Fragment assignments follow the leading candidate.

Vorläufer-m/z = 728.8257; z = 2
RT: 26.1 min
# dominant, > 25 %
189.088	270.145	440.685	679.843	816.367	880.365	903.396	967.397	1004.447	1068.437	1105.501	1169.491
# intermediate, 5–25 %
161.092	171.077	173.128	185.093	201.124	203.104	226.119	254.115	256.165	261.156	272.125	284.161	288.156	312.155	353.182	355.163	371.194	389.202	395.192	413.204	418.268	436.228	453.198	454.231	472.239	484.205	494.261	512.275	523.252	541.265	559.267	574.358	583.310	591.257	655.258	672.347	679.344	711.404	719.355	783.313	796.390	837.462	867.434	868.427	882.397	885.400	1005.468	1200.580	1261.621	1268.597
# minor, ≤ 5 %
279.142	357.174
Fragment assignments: 161.092 (a(2)), 171.077 (b(2)-18), 173.128 (VT-28 internal), 185.093 (SP internal), 189.088 (b(2)), 201.124 (VT internal), 203.104 (TT internal), 226.119 (PQ internal), 270.145 (b(3)-18), 288.156 (b(3)), 371.194 (b(4)-18), 389.202 (b(4)), 440.685 (y(7)(2+)), 453.198 (y(3)), 472.239 (b(5)-18), 484.205 (y(8)(2+)), 559.267 (b(6)-18), 591.257 (y(5)-64), 655.258 (y(5)), 783.313 (y(6)), 816.367 (y(7)-64), 880.365 (y(7)), 903.396 (y(8)-64), 967.397 (y(8)), 1004.447 (b(10)), 1068.437 (y(9)), 1105.501 (y(10)-64), 1169.491 (y(10))
Peptide matches:
- TSVTTSPQSDM[Oxidation]MR, probability 50%
- TSVTTSPQSDMM[Oxidation]R, probability 50%
Too few site-determining ions to place the modification firmly.
Source protein: Germinal-center associated nuclear protein (MCM3AP, O60318)
Location: 1921-1933
Organism: Homo sapiens
Precursor neutral mass: 1455.637 Da

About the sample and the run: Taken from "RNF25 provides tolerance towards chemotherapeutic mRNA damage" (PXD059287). This sample is of Homo sapiens origin. Conditions of this sample: strain: HAP1; material: cells; dose: 5 µM; time: 4 hours; extract: diGly (ubiquitin remnant) peptide enrichment. enzyme=trypsin. Peptides were fragmented with HCD and the spectra were recorded on Q Exactive Plus.